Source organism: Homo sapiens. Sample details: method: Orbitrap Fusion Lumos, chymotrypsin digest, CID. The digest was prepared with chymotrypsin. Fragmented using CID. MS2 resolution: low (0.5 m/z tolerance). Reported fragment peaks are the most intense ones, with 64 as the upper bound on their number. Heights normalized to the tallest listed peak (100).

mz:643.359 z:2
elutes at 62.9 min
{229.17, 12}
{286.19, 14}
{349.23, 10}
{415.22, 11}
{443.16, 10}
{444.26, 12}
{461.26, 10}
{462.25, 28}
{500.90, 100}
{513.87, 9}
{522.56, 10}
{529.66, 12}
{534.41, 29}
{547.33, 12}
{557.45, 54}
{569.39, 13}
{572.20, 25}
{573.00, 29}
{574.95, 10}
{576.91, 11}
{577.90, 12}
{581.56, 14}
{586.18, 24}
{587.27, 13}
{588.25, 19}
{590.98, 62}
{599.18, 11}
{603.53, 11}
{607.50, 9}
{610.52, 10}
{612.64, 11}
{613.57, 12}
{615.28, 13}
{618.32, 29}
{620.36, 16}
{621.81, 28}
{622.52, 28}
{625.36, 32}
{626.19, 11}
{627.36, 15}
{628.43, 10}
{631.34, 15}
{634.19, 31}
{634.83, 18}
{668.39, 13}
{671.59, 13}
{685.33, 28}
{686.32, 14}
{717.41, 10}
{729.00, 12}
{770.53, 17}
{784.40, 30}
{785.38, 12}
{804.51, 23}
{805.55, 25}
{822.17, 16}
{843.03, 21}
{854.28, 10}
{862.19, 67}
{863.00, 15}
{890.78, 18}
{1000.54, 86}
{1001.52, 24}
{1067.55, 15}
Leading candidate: TALPVSVADGRIS
Conf.: 99%
PTMs: none
Molecular formula: C55H96N16O19
Matched intensity: 38%
Cleavages seen: 9 of 12
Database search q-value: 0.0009
Order not fixed by the main ion series: T1-A2, P4-V5, G10-R11
Annotated peaks: 547.33 [y5], 618.32 [y6], 717.41 [y7], 804.51 [y8], 1000.54 [y10], 500.90 [y10²⁺], 557.45 [y11²⁺], 286.19 [b3], 569.39 [b6], 668.39 [b7], 854.28 [b9], 1067.55 [b11], 590.98 [b12²⁺], 415.22 [y4-NH3], 634.19 [parent-H2O²⁺], 1001.52 [y10 isotope]